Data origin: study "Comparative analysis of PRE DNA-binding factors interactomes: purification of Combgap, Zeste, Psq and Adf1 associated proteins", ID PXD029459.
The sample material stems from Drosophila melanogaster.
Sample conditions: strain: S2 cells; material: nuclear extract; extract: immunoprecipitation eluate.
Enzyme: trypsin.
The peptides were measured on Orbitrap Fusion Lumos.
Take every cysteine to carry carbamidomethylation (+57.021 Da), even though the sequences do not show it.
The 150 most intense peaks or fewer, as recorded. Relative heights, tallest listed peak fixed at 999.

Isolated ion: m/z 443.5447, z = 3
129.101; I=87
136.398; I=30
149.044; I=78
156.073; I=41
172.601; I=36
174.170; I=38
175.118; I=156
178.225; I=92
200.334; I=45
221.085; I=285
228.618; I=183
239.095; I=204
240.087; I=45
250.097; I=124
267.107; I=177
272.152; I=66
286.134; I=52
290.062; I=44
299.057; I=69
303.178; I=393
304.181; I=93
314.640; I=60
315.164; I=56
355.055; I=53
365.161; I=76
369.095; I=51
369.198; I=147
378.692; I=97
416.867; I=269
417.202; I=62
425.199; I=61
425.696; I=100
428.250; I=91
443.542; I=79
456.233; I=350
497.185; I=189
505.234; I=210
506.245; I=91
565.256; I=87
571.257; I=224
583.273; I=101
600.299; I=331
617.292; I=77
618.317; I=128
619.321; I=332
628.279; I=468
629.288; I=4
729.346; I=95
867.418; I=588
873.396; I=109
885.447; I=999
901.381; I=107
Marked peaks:
175.118,y1
228.618,y4++
286.134,y5++
314.640,y6++
315.164,b3
365.161,y7++
369.198,y3
428.250,b4
443.542,p+++
456.233,y4
571.257,y5
583.273,b6-NH3
600.299,b6
628.279,y6
629.288,y6 isotope
873.396,b9
901.381,y9
Best match: KGEIGDTGDSGHR
Assignment confidence: very high, 99%
Not ruled out: none in contention
Modified residues: none
Calculated mass: 1327.6117 Da
Mass error: +0.5 ppm
Precursor neutral mass: 1327.612 Da
Order not shown by the fragments: K1-E3, G5-D6, G11-H12